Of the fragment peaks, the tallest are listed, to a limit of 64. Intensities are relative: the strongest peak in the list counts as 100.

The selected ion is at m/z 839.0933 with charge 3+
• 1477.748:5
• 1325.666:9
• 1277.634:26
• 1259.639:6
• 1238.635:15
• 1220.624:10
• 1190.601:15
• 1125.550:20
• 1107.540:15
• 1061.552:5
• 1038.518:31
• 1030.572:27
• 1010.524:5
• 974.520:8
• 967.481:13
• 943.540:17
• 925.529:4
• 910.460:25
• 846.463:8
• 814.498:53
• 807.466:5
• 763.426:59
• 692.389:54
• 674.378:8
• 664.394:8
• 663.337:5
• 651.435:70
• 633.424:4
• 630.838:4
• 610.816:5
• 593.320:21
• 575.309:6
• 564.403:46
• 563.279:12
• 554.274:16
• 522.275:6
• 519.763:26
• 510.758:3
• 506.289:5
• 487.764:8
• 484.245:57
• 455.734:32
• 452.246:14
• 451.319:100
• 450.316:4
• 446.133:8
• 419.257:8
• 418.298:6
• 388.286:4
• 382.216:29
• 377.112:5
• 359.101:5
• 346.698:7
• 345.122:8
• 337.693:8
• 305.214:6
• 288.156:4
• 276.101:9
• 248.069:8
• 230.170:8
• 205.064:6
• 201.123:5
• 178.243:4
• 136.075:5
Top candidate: (tmtpro)-NSSVAM(ox)GASLSC(cam)SEYSLK(tmtpro)
Assignment confidence: firm
PTMs: a TMTpro tag on the N-terminus, oxidation on M6, carbamidomethylation on C12 and a TMTpro tag on K18 | Formula: C93[13C]14H177N23[15N]4O37S2 | Theoretical neutral mass: 2514.2591 Da | Mass error: -0.4 ppm | Backbone bonds with an ion: 17 of 17 | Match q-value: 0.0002 | Residues whose order the peaks leave open: none
Peak assignments:
• 1477.748:5 [y10]
• 1325.666:9 [b11]
• 1277.634:26 [y8]
• 1259.639:6 [unassigned]
• 1238.635:15 [b10]
• 1220.624:10 [b10-H2O]
• 1190.601:15 [y7]
• 1125.550:20 [b9]
• 1107.540:15 [b9-H2O]
• 1061.552:5 [b9-CH4SO]
• 1038.518:31 [b8]
• 1030.572:27 [y6]
• 1010.524:5 [a8]
• 974.520:8 [b8-CH4SO]
• 967.481:13 [b7]
• 943.540:17 [y5]
• 925.529:4 [y5-H2O]
• 910.460:25 [b6]
• 846.463:8 [b6-CH4SO]
• 814.498:53 [y4]
• 807.466:5 [unassigned]
• 763.426:59 [b5]
• 692.389:54 [b4]
• 674.378:8 [b4-H2O]
• 664.394:8 [a4]
• 663.337:5 [unassigned]
• 651.435:70 [y3]
• 633.424:4 [y3-H2O]
• 630.838:4 [unassigned]
• 610.816:5 [unassigned]
• 593.320:21 [b3]
• 575.309:6 [b3-H2O]
• 564.403:46 [y2]
• 563.279:12 [unassigned]
• 554.274:16 [unassigned]
• 522.275:6 [unassigned]
• 519.763:26 [unassigned]
• 510.758:3 [unassigned]
• 506.289:5 [b2]
• 487.764:8 [unassigned]
• 484.245:57 [unassigned]
• 455.734:32 [unassigned]
• 452.246:14 [unassigned]
• 451.319:100 [y1]
• 450.316:4 [unassigned]
• 446.133:8 [unassigned]
• 419.257:8 [b1]
• 418.298:6 [unassigned]
• 388.286:4 [unassigned]
• 382.216:29 [unassigned]
• 377.112:5 [internal C(cam)SE]
• 359.101:5 [internal C(cam)SE-H2O]
• 346.698:7 [unassigned]
• 345.122:8 [unassigned]
• 337.693:8 [unassigned]
• 305.214:6 [tag ion]
• 288.156:4 [internal SLS]
• 276.101:9 [internal AM(ox)G]
• 248.069:8 [internal SC(cam)]
• 230.170:8 [unassigned]
• 205.064:6 [internal M(ox)G]
• 201.123:5 [internal SL]
• 178.243:4 [unassigned]
• 136.075:5 [Y immonium]

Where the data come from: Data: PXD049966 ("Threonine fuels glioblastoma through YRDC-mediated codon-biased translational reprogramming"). The sample under study is from Homo sapiens. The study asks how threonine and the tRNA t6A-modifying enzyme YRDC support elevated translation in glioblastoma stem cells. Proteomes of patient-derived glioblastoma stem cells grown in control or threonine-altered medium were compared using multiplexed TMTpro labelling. Sample details: strain: GSC456; material: glioblastoma stem cells; health: glioblastoma; fraction: 04. Protease for the digest: trypsin. Mass spectrometer: Orbitrap Fusion Lumos. Fragmentation method: HCD.